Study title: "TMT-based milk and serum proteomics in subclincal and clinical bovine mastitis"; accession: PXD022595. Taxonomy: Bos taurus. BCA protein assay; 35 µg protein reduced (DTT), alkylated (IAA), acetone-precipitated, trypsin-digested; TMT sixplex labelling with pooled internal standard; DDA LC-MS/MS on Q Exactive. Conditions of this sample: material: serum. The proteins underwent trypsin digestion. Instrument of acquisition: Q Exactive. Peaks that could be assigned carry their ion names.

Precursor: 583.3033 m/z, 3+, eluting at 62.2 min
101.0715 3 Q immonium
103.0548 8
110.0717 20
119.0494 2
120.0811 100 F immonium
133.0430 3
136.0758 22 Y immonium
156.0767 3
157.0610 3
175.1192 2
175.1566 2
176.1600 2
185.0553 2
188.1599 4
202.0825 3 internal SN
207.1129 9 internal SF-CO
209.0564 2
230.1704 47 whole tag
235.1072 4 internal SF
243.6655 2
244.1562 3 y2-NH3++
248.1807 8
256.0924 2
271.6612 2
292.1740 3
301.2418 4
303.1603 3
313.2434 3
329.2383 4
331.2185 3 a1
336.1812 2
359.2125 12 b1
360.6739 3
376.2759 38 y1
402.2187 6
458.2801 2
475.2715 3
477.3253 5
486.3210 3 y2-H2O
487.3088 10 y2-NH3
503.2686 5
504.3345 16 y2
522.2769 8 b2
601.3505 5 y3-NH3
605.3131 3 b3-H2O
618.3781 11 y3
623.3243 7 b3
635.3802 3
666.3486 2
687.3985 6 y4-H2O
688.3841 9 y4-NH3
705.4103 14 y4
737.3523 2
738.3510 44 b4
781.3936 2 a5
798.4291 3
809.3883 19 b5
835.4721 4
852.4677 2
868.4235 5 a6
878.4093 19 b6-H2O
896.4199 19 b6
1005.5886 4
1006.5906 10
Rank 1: [TMT6plex]-EYTDASFSNQK[TMT6plex], very high
Modified residues: a TMT 6/10/11-plex tag on the N-terminus and a TMT 6/10/11-plex tag on K11
Error: +2.9 ppm
Matched intensity: 76%
Bonds covered: 10 of 10
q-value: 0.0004
Neutral mass: 1746.888 Da
Residues whose order the peaks leave open: none